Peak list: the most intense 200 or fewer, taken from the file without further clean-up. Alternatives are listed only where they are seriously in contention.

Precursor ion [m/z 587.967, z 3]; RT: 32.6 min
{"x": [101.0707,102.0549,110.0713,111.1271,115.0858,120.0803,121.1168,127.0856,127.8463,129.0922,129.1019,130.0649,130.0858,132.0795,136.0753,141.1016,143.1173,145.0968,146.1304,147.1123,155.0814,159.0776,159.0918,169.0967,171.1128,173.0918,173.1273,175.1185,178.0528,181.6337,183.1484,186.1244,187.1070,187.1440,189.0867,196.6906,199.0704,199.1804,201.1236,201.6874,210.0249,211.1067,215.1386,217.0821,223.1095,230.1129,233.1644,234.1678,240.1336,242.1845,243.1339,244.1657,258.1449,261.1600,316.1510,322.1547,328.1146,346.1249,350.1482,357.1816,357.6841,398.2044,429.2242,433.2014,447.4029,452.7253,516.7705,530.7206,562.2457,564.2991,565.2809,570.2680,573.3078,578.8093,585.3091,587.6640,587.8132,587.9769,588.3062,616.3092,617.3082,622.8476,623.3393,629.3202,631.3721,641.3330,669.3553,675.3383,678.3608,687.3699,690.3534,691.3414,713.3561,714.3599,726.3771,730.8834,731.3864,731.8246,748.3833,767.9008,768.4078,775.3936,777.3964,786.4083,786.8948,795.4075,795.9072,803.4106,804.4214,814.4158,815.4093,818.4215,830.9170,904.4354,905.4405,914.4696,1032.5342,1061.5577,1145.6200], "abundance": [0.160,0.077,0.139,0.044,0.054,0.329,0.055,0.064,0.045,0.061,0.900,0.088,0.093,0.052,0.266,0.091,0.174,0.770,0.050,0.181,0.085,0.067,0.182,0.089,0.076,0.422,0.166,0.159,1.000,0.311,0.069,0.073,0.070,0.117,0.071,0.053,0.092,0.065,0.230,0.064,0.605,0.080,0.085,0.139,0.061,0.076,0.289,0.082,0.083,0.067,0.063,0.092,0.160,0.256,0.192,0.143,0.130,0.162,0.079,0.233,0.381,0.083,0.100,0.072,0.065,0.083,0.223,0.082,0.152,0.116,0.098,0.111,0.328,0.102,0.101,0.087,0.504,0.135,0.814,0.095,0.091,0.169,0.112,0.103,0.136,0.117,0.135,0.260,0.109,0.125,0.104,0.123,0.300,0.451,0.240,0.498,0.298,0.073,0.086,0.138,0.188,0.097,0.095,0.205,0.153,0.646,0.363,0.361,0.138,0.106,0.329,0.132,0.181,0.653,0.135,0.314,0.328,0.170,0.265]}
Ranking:
- TAESEVLKTQLEEER [confident]
PTMs: none
Calculated mass: 1760.8792 Da
Bond coverage: 12 of 14
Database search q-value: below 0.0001
Protein: Envoplakin (Evpl, Q9D952)
Observed mass: 1760.879 Da
Fragment annotation:
  175.1185 y1
  433.2014 y3
  562.2457 y4
  675.3383 y5
  904.4354 y7
  452.7253 y7++
  1032.5342 y8
  516.7705 y8++
  1145.6200 y9
  573.3078 y9++
  622.8476 y10++
  687.3699 y11++
  730.8834 y12++
  795.4075 y13++
  830.9170 y14++
  173.0918 b2
  564.2991 y9-H2O++
  678.3608 y11-H2O++
  786.4083 y13-H2O++
  786.8948 y13-NH3++
  155.0814 b2-H2O
  145.0968 a2
  316.1510 internal-SEV
  328.1146 internal-ESE-H2O
  346.1249 internal-ESE
  101.0707 Imm-Q
  102.0549 Imm-E
  731.3864 y12++ iso1
  795.9072 y13++ iso1
  905.4405 y7 iso1

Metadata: Source organism: Mus musculus. Sample details: material: keratinocytes; genotype: Cre-inducible TurboID-MAP3K1 transgenic. Digestion was done with trypsin. Spectra were acquired by HCD fragmentation; the instrument was Orbitrap Eclipse.